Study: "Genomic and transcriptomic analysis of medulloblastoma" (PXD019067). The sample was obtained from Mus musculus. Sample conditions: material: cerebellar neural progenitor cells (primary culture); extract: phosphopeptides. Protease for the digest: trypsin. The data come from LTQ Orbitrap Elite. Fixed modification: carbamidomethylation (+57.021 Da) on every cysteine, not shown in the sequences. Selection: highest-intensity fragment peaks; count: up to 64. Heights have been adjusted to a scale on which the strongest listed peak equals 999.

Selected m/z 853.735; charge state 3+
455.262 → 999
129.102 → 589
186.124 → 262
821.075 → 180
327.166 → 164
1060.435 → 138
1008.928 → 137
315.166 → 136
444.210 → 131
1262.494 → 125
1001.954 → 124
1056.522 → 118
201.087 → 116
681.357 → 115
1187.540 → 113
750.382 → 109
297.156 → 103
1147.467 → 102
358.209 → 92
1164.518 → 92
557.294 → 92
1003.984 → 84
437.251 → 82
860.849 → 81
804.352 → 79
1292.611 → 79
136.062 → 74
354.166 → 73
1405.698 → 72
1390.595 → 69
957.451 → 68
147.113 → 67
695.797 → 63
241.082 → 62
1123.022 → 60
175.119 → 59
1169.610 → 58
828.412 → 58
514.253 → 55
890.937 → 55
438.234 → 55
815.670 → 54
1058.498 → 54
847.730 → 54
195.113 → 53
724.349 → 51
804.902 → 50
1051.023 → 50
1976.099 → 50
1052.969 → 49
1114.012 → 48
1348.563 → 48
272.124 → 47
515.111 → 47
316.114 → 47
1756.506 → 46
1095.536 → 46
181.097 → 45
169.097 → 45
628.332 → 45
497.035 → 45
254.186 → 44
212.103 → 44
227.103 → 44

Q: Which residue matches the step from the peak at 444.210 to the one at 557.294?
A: Gap 113.084: leucine or isoleucine (L/I), residue mass 113.084.

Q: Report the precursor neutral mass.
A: 2558.183 Da, found by subtracting 1.00728 from the m/z and multiplying the difference by 3.

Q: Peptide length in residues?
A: 23 amino acid residues.

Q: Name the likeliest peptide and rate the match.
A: GKEELAEAEVIKDSPDS[Phospho]PEPPNK (confident)

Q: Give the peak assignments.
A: 455.262: y4, 129.102: y1-H2O, 186.124: b2, 821.075: prec-H3PO4³⁺, 1060.435: y9, 315.166: b3, 444.210: b4, 1262.494: y11, 1001.954: y18²⁺, 1056.522: b10, 201.087: int(AE), 681.357: y6, 1187.540: y21²⁺, 750.382: b14²⁺, 297.156: b3-H2O, 1147.467: y10, 358.209: y3, 1164.518: y11-H3PO4, 557.294: b5, 1003.984: b19-H3PO4²⁺, 437.251: y4-H2O, 1292.611: y12-H3PO4, 1405.698: y13-H3PO4, 1390.595: y12, 957.451: b9, 147.113: y1, 695.797: y12²⁺, 1123.022: y20²⁺, 1169.610: b11, 828.412: b8, 890.937: b17-H3PO4²⁺, 438.234: y4-NH3, 1058.498: y19²⁺, 847.730: prec-H2O³⁺, 195.113: int(PP), 1052.969: b19²⁺, 1114.012: y20-H2O²⁺, 272.124: int(AEA), 169.097: b2-NH3, 628.332: b6, 212.103: int(PN), 227.103: int(PE)